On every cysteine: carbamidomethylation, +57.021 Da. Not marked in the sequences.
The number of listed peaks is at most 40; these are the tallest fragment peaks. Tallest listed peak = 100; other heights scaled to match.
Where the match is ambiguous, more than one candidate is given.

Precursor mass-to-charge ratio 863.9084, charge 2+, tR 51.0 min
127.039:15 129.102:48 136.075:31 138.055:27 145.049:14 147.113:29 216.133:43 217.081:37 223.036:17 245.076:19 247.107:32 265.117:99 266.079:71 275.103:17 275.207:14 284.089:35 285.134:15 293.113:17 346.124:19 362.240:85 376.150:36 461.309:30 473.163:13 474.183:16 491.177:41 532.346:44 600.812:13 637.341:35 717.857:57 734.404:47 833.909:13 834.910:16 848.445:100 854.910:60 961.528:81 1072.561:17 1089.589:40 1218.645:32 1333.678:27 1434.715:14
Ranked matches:
1. EYTDEQLNSDAVSKK - 0.99
Precursor mass error: -2.0 ppm; Cleavages seen: 11 of 14; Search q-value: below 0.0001; Observed mass: 1725.802 Da; Order not shown by the fragments: E1-Y2, T3-D4, S9-D10
Peak labels: y1 +K 147.113, y2 +K 275.207, y3 +S 362.240, y4 +V 461.309, y5 +A 532.346, y7 +SD 734.404, y8 +N 848.445, y9 +L 961.528, y10 +Q 1089.589, y11 +E 1218.645, y13 +TD 1434.715, y13++ 717.857, b2 +EY 293.113, y1-H2O 129.102, y10-NH3 1072.561, y11-H2O++ 600.812, b2-H2O 275.103, b3-H2O 376.150, b4-H2O 491.177, a2 265.117, precursor-H2O++ 854.910, int(SK) 216.133, int(TD) 217.081, int(DE) 245.076, int(TDE) 346.124, int(TDEQ) 474.183, Imm-Y 136.075

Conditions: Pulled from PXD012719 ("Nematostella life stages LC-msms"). Sampled organism(s): Nematostella vectensis. Digestion protease: trypsin. Which instrument and fragmentation? Q Exactive and HCD.